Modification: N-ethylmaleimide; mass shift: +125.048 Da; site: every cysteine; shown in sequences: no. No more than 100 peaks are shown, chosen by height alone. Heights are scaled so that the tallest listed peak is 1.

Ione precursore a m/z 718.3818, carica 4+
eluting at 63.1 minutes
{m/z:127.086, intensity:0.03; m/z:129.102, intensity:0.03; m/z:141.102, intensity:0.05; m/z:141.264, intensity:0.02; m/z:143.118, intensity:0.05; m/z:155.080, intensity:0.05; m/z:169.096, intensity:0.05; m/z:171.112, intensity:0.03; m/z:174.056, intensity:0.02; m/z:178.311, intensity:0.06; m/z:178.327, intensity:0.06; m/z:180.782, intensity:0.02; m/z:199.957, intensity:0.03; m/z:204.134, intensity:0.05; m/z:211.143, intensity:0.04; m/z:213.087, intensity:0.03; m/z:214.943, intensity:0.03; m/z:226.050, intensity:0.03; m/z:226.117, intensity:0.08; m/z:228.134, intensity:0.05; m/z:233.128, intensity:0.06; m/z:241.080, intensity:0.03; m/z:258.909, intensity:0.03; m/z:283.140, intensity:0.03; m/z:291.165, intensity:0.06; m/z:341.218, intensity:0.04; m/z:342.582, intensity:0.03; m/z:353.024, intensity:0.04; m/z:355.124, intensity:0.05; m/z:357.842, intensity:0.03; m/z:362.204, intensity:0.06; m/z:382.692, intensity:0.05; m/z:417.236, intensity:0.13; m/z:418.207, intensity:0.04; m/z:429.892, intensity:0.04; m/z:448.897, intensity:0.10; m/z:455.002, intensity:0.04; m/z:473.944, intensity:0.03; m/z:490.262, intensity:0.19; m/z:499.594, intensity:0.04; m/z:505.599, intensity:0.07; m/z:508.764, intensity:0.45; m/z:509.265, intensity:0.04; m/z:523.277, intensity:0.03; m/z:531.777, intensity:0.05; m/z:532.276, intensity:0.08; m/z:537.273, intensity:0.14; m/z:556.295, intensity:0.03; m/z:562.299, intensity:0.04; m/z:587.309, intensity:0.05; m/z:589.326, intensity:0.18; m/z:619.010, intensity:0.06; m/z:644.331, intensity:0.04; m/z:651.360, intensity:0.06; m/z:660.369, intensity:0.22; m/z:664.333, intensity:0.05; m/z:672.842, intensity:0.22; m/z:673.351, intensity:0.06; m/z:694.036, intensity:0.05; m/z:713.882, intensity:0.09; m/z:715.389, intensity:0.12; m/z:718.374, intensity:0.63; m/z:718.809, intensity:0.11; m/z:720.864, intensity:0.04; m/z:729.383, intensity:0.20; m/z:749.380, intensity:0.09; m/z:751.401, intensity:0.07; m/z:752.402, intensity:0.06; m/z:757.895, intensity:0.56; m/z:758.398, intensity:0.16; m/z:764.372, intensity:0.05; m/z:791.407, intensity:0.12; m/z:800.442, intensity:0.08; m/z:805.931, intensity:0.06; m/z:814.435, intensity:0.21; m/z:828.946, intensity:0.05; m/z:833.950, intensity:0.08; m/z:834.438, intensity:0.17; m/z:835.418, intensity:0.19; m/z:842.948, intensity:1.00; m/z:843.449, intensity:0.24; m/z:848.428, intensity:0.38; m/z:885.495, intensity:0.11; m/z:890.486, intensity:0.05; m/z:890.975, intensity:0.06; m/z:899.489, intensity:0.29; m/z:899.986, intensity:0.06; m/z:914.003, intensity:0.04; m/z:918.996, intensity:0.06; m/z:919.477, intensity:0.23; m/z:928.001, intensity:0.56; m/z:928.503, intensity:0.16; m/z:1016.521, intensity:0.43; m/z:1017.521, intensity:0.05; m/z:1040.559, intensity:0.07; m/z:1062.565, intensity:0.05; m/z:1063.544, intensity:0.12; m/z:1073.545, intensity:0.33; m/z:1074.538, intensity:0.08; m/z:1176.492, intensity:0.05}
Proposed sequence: QRPASSHAPLQNGIGLGLGPAGMAVGAASGK
Confidence: 0.99
Other contenders: none in contention
PTMs: none
Elemental formula: C122H204N40O38S
Calculated mass: 2869.4981 Da
Error: +0.0 ppm
Bond coverage: 21 of 30
Stretches of unproven order: Q1-H7, P9-L10, G26-A27, G30-K31
Fragment matches:
204.134  y2
291.165  y3
362.204  y4
490.262  y6
589.326  y7
660.369  y8
791.407  y9
848.428  y10
919.477  y11
1016.521  y12
508.764  y12(2+)
1073.545  y13
537.273  y13(2+)
764.372  b7
382.692  b7(2+)
835.418  b8
418.207  b8(2+)
523.277  b10(2+)
587.309  b11(2+)
644.331  b12(2+)
429.892  b12(3+)
672.842  b13(2+)
448.897  b13(3+)
729.383  b14(2+)
757.895  b15(2+)
505.599  b15(3+)
814.435  b16(2+)
842.948  b17(2+)
562.299  b17(3+)
899.489  b18(2+)
928.001  b19(2+)
619.010  b19(3+)
651.360  b20(3+)
1040.559  b22(2+)
694.036  b22(3+)
129.102  y1-H2O
664.333  b13-NH3(2+)
720.864  b14-NH3(2+)
749.380  b15-NH3(2+)
805.931  b16-NH3(2+)
833.950  b17-H2O(2+)
834.438  b17-NH3(2+)
890.486  b18-H2O(2+)
890.975  b18-NH3(2+)
918.996  b19-H2O(2+)
713.882  precursor-H2O(4+)
127.086  internal-GP-CO
141.102  internal-PA-CO
143.118  internal-GI-CO
155.080  internal-GP
169.096  internal-PA
171.112  internal-GI
211.143  internal-PL
226.117  internal-GPA
228.134  internal-GIG
283.140  internal-GPAG
341.218  internal-GIGL
509.265  y12(2+) iso1
758.398  b15(2+) iso1
843.449  b17(2+) iso1
899.986  b18(2+) iso1
928.503  b19(2+) iso1
1017.521  y12 iso1

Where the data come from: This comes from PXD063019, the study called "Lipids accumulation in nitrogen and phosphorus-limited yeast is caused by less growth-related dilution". Species listed for the study: Yarrowia lipolytica and Rhodotorula toruloides. Recorded for this sample: strain: IFO0880; material: cells; method: label-free data-dependent acquisition, Orbitrap Fusion Lumos. Proteins were proteolysed with trypsin. The spectra were recorded with HCD fragmentation.